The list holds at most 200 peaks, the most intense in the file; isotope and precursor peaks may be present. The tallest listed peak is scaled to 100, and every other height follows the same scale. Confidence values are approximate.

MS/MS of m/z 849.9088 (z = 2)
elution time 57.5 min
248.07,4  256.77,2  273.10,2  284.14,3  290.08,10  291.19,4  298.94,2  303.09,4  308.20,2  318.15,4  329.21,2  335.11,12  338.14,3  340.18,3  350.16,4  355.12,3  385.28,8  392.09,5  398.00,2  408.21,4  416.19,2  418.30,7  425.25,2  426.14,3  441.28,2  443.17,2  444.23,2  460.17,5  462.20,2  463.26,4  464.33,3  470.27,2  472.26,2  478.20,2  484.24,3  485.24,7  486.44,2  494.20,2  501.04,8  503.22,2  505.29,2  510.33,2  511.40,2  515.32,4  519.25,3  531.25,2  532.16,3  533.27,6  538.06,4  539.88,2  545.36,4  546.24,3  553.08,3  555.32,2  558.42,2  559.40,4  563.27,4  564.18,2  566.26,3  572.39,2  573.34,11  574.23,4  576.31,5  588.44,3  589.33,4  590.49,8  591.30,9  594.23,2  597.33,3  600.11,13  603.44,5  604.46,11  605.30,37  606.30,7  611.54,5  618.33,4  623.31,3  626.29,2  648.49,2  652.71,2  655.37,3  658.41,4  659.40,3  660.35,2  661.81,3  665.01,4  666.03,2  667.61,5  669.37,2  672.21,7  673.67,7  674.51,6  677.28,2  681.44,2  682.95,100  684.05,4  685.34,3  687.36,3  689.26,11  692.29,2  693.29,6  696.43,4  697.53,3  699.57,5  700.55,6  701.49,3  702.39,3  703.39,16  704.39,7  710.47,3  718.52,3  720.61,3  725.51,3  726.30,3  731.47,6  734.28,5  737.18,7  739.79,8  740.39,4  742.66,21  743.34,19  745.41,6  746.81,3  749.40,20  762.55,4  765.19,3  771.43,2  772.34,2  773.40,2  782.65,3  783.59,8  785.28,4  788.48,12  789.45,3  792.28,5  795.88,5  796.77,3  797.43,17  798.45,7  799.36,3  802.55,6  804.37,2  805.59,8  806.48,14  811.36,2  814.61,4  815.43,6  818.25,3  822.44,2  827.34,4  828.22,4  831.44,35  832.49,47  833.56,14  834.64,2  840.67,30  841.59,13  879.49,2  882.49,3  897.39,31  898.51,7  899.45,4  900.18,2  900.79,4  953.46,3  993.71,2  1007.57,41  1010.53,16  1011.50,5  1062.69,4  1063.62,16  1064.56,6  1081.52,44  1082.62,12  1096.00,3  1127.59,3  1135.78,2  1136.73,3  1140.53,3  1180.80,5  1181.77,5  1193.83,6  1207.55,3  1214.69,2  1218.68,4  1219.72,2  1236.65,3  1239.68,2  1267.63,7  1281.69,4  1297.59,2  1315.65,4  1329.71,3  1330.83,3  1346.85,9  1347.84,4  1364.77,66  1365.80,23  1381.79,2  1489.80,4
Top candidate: [+57.0215]-YNPSVAINSYDDRK
Conf.: 0.80
Identified fragments: 318.15: b2-17, 335.11: b2, 418.30: y3, 519.25: b4, 533.27: y4, 591.30: y10^2, 618.33: b5, 682.95: y12^2, 689.26: b6, 739.79: y13^2, 840.67: prec-18^2, 879.49: y7-18, 897.39: y7, 1010.53: y8, 1011.50: y8 13C, 1081.52: y9, 1082.62: y9 13C, 1267.63: y11, 1364.77: y12, 1365.80: y12 13C

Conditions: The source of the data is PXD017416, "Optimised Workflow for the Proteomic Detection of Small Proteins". Organism of origin: Bacillus subtilis subsp. subtilis str. 168. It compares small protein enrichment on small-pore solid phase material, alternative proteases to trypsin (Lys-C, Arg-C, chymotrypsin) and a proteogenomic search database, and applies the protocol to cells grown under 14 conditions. Recorded for this sample: strain: 168 trp+; material: cells; extract: trypsin digest; method: LTQ Orbitrap Elite, CID. Proteins were digested with trypsin. For these spectra the fragmentation method was CID. The fragment scans are low resolution (about ±0.5 m/z).